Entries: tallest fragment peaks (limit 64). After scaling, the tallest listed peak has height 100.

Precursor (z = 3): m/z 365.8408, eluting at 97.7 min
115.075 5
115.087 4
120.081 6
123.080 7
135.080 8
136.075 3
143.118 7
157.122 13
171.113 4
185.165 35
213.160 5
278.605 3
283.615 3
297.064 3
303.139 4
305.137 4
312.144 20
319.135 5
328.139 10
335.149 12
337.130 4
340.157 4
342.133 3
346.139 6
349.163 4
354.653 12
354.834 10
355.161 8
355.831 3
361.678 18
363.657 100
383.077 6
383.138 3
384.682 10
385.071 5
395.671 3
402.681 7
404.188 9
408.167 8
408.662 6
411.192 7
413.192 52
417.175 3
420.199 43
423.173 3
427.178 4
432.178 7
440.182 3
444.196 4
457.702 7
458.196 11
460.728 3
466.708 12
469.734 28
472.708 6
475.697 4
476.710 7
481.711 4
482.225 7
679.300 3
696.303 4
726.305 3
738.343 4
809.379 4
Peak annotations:
696.30: y6
Best match: SVNVAESM(ox)SR - 25%; or something else - 75%
Precursor neutral mass: 1094.501 Da

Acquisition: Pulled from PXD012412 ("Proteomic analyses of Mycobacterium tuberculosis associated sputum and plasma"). The study covers Mycobacterium tuberculosis and Homo sapiens. Recorded for this sample: extract: FASP tryptic digest. The peptides come from proteins digested with trypsin. The peptide ions were fragmented by HCD; the mass spectrometer was Q Exactive.